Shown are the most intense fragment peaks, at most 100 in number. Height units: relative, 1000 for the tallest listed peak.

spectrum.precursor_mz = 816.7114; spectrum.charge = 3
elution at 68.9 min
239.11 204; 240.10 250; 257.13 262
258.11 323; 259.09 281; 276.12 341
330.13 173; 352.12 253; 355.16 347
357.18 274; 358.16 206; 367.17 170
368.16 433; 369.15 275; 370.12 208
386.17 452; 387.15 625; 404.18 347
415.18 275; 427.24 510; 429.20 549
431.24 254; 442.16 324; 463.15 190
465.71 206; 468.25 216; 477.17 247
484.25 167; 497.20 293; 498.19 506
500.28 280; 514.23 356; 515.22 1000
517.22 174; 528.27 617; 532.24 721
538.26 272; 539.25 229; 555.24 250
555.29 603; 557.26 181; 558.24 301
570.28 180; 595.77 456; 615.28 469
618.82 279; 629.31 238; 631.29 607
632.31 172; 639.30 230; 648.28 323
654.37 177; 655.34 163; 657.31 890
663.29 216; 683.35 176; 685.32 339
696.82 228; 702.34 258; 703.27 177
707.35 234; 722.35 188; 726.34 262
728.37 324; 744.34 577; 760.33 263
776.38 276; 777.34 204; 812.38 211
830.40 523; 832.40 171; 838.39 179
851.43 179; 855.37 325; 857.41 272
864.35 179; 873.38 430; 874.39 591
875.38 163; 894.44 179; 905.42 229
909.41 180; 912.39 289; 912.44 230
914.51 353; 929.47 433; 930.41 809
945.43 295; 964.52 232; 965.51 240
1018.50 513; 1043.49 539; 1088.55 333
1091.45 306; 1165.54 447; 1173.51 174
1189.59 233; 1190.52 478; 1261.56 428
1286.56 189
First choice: VAEDLESEGLM(+15.99)AEEVQAVQQQE
Estimated confidence: 0.99
PTMs: oxidation on M11 | Monoisotopic mass: 2447.1010 Da | Precursor error: +4.6 ppm | Matched intensity: 47% | Measured neutral mass: 2447.112 Da | Cleavage: one end was not made by the enzyme | Order not shown by the fragments: V1-D4, Q21-E22
What each peak is:
515.22: y4-NH3
657.31: b6
930.41: b9
532.24: y4
387.15: y3-NH3
528.27: b5
631.29: y5
744.34: b7
429.20: AEDL internal
1043.49: b10
830.40: y7
1190.52: b11
386.17: y3-H2O
929.47: y8
873.38: b8
1261.56: b12
514.23: y4-H2O
404.18: y3
276.12: y2
685.32: y6-NH3
855.37: b8-H2O
258.11: y2-H2O
912.39: b9-H2O
259.09: y2-NH3
500.28: a5
415.18: b4
357.18: EVQ internal
257.13: QQ internal
726.34: b7-H2O
702.34: y6
639.30: b6-H2O
912.44: y8-NH3
812.38: y7-H2O
358.16: EDL internal
330.13: AEE internal
484.25: VQQQ internal

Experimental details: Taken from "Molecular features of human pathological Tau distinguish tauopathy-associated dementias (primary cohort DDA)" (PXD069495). The sample comes from Homo sapiens. Recorded for this sample: material: cerebral cortex; clinical group: Alzheimer disease; extract: sarkosyl-insoluble fraction. The peptides result from digestion with trypsin. Spectra from timsTOF Pro.